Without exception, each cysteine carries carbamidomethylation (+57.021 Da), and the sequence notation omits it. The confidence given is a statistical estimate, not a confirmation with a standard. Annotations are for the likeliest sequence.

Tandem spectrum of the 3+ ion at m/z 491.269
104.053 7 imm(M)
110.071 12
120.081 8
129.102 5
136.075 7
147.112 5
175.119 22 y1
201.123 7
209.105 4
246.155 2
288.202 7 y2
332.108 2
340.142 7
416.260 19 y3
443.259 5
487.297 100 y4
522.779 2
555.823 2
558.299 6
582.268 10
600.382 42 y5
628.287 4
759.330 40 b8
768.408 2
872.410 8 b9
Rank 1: MPGTSGLDLLAQIR (prob. 90%)
PTMs: none
Molecular formula: C63H110N18O20S
Calculated monoisotopic mass: 1470.7864 Da
Explained intensity: 73%
Cleavages seen: 6 of 13
From protein: DNA-binding transcriptional regulator NtrC (glnG, Q88CY1)
Organism: Pseudomonas putida

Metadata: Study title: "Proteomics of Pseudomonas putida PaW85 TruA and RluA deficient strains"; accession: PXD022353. organism=Pseudomonas putida KT2440. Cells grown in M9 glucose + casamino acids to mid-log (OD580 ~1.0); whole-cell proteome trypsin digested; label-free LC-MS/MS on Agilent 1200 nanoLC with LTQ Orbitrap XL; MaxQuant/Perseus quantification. Proteolysis was carried out with trypsin. Mass spectrometer used: LTQ Orbitrap XL.